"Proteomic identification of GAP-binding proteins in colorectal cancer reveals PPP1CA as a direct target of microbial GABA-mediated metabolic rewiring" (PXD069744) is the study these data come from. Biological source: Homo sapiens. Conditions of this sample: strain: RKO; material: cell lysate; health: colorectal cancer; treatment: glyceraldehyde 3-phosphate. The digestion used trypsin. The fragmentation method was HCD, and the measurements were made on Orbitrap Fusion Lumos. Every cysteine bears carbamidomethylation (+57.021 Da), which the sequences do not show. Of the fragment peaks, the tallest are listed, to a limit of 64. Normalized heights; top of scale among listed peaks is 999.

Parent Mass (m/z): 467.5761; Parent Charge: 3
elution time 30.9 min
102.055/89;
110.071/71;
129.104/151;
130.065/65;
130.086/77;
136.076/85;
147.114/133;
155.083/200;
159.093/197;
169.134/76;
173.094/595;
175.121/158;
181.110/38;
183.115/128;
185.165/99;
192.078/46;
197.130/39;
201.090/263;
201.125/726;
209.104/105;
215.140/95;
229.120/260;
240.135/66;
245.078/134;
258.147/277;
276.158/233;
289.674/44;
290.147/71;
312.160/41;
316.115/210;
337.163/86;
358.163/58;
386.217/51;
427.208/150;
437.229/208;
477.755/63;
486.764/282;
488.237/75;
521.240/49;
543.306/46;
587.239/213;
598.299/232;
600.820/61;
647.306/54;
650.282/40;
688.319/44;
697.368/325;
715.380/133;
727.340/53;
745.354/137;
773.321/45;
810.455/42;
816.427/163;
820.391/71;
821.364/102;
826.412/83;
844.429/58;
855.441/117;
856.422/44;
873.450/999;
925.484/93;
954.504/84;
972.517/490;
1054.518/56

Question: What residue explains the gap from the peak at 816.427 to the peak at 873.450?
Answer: The peaks are 57.023 apart, matching glycine (G) with residue mass 57.021.

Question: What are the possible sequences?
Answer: AEDIVGTARPDEK
How sure: near certain, 99%

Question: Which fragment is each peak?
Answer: immonium E at 102.055 | y1-18 at 129.104 | y1-17 at 130.086 | y1 at 147.114 | a2 at 173.094 | b2 at 201.090 | int. DI-28 at 201.125 | int. DI at 229.120 | int. ED at 245.078 | y2-18 at 258.147 | y2 at 276.158 | b3 at 316.115 | int. EDI at 358.163 | int. GTAR at 386.217 | y8^2 at 437.229 | y9-18^2 at 477.755 | y9^2 at 486.764 | y4 at 488.237 | y10^2 at 543.306 | y11^2 at 600.820 | y6-18 at 697.368 | y6 at 715.380 | y7 at 816.427 | y8-18 at 855.441 | y8-17 at 856.422 | y8 at 873.450 | y9-18 at 954.504 | y9 at 972.517